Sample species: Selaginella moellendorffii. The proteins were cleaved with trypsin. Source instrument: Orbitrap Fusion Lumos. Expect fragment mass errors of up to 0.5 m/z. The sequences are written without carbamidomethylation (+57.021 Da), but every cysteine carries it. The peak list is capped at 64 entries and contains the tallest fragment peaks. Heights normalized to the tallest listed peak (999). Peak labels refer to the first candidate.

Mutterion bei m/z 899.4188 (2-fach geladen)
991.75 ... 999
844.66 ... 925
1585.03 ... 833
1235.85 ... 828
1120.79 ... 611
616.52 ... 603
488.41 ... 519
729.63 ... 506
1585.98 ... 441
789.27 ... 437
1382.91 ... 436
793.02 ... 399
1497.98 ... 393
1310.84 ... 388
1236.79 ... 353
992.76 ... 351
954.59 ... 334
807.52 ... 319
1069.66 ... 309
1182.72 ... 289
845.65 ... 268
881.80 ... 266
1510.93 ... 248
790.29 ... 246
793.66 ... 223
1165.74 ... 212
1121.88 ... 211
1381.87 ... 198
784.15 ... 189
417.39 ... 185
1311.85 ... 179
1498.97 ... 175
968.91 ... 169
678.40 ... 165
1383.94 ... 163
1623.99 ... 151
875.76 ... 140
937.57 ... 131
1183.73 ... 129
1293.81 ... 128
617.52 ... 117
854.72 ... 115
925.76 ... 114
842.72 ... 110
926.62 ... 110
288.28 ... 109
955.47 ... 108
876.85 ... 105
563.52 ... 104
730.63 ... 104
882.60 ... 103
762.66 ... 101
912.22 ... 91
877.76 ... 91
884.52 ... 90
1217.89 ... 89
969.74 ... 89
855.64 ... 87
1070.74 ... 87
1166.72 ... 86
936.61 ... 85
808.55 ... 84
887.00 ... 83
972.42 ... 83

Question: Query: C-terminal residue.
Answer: Arginine, i.e. R.

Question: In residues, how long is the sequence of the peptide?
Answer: Peptide length = 15 residues.

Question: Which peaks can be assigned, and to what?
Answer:
ion	m/z
y2 +LR	288.28
y3 +E	417.39
y4 +A	488.41
y5 +Q	616.52
y6 +L	729.63
y7 +D	844.66
y8 +F	991.75
y9 +E	1120.79
y10 +D	1235.85
y11 +F	1382.91
y12 +D	1497.98
y13 +S	1585.03
y13++	793.02
y14++ +V	842.72
b5	563.52
b6 +D	678.40
b7 +E	807.52
b8 +F	954.59
b9 +D	1069.66
b10 +L	1182.72
b11 +Q	1310.84
b12 +A	1381.87
b13 +E	1510.93
b14 +L	1623.99
y10-H2O	1217.89
b8-H2O	936.61
b8-NH3	937.57
b10-NH3	1165.74
b11-NH3	1293.81
y5 M+1	617.52
y6 M+1	730.63
b7 M+1	808.55
y7 M+1	845.65
b8 M+1	955.47
y8 M+1	992.76
b9 M+1	1070.74
y9 M+1	1121.88
b10-NH3 M+1	1166.72
b10 M+1	1183.73
y10 M+1	1236.79
b11 M+1	1311.85
y11 M+1	1383.94
y12 M+1	1498.97
y13 M+1	1585.98

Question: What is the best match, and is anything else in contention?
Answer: NVSDFDEFDLQAELR [very strong]